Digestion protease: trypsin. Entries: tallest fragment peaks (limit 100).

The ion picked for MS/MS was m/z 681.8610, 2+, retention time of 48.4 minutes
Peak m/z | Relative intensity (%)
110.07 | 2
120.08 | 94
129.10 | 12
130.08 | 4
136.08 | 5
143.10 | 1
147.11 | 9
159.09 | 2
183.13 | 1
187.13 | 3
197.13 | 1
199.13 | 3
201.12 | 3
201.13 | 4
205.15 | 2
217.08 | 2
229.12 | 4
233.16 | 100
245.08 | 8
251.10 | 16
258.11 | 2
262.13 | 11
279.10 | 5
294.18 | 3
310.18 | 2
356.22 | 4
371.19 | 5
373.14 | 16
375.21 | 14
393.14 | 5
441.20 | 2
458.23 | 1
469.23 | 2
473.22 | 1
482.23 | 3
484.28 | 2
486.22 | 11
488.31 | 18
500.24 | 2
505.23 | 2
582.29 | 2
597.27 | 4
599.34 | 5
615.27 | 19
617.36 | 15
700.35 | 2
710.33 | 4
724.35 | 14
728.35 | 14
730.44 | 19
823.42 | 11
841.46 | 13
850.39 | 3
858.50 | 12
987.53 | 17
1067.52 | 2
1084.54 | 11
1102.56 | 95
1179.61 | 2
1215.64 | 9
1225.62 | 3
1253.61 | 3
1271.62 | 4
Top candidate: FIDEQLELLDK
Assignment confidence: very strong, 99%
PTMs: none; Molecular formula: C62H99N13O21; Matched intensity: 68%; Cleavages seen: 8 of 10; Peptide ends: one end was not made by the enzyme
Matched peaks: 120.08 imm F, 147.11 y1, 229.12 internal-ID, 233.16 a2, 245.08 internal-DE, 258.11 internal-EQ, 356.22 internal-LEL, 371.19 internal-EQL, 484.28 internal-QLEL, 486.22 internal-IDEQ, 488.31 y4, 500.24 internal-EQLE, 505.23 b4, 599.34 y5-H2O, 617.36 y5, 730.44 y6, 841.46 y7-NH3, 858.50 y7, 987.53 y8, 1084.54 b9-NH3, 1102.56 y9, 1215.64 y10